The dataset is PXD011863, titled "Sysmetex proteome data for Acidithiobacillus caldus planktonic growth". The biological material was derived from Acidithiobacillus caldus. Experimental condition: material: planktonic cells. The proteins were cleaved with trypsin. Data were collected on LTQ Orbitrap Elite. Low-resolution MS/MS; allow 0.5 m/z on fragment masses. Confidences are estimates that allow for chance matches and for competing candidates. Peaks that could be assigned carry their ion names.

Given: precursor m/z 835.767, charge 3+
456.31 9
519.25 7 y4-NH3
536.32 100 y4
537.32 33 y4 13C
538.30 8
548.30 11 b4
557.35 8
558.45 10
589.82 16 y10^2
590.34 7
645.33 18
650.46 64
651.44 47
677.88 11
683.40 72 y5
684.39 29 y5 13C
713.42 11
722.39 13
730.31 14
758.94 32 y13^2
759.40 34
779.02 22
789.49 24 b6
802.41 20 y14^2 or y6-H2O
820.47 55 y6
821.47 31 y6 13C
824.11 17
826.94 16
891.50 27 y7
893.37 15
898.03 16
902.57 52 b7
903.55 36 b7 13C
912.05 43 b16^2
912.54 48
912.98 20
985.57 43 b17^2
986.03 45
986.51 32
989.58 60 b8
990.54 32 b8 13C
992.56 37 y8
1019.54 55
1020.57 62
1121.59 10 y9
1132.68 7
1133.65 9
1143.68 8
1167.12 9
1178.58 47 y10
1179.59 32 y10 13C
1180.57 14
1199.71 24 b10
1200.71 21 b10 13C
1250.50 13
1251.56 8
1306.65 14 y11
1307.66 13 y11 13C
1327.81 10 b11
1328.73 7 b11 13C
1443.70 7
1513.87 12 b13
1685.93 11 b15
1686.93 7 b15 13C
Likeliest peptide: YLRDQIISPLQGETAHFPTYR, near certain, 99%
Chemical formula: C114H173N31O33 | Share of listed intensity explained: 59% | Taxon: Acidithiobacillus caldus | Observed mass: 2504.279 Da | Order not fixed by the main ion series: Y1-D4, Q5-I6, P9-L10, P18-R21